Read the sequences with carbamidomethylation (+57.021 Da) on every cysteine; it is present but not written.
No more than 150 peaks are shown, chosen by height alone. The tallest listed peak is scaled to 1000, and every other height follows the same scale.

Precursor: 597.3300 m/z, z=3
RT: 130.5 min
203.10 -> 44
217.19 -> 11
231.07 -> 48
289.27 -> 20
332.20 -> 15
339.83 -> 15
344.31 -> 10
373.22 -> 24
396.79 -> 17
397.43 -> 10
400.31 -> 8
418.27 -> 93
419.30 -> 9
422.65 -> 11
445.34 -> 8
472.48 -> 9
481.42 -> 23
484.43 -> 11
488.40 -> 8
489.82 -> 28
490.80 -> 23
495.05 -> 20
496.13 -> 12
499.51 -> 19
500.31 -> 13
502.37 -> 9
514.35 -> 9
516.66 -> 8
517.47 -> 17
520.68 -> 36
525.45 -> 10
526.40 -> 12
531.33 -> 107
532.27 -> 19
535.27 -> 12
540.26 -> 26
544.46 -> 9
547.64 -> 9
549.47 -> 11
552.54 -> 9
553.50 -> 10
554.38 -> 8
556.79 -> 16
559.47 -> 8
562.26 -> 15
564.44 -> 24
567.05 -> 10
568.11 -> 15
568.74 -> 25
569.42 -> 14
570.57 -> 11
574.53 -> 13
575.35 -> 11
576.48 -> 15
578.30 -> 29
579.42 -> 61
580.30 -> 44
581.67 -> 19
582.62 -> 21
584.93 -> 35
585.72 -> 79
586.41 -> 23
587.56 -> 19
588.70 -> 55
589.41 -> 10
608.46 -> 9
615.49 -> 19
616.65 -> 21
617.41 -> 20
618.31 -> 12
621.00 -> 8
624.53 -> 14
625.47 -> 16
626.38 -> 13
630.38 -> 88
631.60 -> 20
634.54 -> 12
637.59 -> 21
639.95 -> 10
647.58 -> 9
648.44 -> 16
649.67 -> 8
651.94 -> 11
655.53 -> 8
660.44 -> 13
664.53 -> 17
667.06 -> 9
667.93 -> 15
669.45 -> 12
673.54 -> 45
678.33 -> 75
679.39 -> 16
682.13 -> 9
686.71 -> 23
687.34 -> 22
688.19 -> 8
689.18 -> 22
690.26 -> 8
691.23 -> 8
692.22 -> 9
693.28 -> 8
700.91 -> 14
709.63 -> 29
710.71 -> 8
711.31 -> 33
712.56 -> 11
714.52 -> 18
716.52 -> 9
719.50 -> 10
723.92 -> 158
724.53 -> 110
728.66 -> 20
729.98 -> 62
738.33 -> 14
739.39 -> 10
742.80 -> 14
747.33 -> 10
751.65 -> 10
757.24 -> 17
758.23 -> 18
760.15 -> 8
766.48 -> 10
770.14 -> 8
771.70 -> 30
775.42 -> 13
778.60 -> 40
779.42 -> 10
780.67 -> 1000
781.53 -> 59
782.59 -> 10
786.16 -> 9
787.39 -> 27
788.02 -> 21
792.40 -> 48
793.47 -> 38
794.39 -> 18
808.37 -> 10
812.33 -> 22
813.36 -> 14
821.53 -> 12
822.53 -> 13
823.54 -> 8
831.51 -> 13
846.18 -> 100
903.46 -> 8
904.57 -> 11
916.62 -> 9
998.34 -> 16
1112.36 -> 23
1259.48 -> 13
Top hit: ESDKAVAPTVNLFGLTK - high
PTMs: none
Molecular formula: C80H132N20O26
Monoisotopic mass: 1788.9622 Da
Mass error: +3.4 ppm
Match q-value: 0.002
Species: Magallana gigas
Neutral mass: 1788.968 Da
Assigned peaks:
418.27 y(4)
419.30 y(4) 13C
531.33 b(5)
532.27 b(5) 13C
630.38 b(6) or y(12)(2+)
729.98 y(14)(2+)
787.39 y(15)(2+)
792.40 y(7)

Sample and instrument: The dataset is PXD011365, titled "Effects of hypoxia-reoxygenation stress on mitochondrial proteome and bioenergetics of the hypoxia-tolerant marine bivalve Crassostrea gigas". Origin (species): Magallana gigas. Sample details: material: gill mitochondria; extract: phosphoprotein-enriched mitochondrial proteins. Digestion of the proteins employed trypsin. Peptides were fragmented with CID. Fragment tolerance: 0.5 m/z.